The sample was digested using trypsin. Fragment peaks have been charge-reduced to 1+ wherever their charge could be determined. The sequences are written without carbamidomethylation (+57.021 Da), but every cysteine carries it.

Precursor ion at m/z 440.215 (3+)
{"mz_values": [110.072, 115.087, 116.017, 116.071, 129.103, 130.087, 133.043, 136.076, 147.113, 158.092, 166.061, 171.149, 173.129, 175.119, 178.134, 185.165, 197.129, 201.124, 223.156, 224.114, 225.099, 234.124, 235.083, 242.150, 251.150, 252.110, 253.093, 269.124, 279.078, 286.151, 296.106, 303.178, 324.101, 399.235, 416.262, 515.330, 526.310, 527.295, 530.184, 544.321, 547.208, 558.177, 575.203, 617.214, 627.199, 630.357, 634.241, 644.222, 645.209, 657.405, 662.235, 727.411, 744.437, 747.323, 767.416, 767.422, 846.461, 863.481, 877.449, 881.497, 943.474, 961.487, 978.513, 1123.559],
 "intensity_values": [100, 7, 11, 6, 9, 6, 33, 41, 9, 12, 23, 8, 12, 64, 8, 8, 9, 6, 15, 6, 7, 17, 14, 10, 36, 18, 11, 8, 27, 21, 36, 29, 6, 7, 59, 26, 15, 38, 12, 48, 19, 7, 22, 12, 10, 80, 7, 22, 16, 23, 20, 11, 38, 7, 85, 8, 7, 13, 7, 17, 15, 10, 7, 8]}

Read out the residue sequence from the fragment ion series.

The uncharged mass of the precursor at m/z 440.215 (3+) is 1317.623 Da.

y-ion ladder, read starting at the C-terminus, from H2O plus a proton (19.018):
y1 175.119: +156.101 = R
y2 303.178: +128.059 = Q
y3 416.262: +113.084 = L/I
y4 544.321: +128.059 = Q
y5 657.405: +113.084 = L/I
y6 744.437: +87.032 = S
y7 881.497: +137.060 = H
Last y -> MH+ (whole peptide): 437.13 = residues not identified by this step

Series: b; read from: N-terminus; start: a proton (1.007):
b2 324.101: +323.094 = a gap (could be C(+57.02) + Y, in either order)
b4 575.203: +251.102 = a gap (could be H + N, in either order)
b5 662.235: +87.032 = S

b 324.101 plus y 881.497 differs from the neutral mass plus two protons by 114.04 = N

From these steps alone: (323.094 Da)NHSLQLQR. Leu and Ile weigh the same, so both are written L.

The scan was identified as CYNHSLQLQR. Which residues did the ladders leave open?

C[+57.0215]Y weighs 323.094, for the gap of 323.094.
The peptide's calculated mass is 1317.625 Da.

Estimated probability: 99%
Ions assigned: 110.072: H immonium; 175.119: y1; 416.262: y3; 544.321: y4; 136.076: Y immonium; 744.437: y6; 527.295: y4-NH3; 296.106: a2; 133.043: a1; 303.178: y2; 657.405: y5; 575.203: b4; 644.222: b5-H2O; 286.151: y2-NH3; 662.235: b5; 547.208: a4; 252.110: int. NH; 881.497: y7; 645.209: b5-NH3; 526.310: y4-H2O; 863.481: y7-H2O; 158.092: y1-NH3; 173.129: int. SL-CO; 727.411: y6-NH3; 242.150: int. LQ; 399.235: y3-NH3; 978.513: y8-NH3; 225.099: int. HS; 558.177: b4-NH3; 634.241: a5; 324.101: b2; 201.124: int. SL; 224.114: int. NH-CO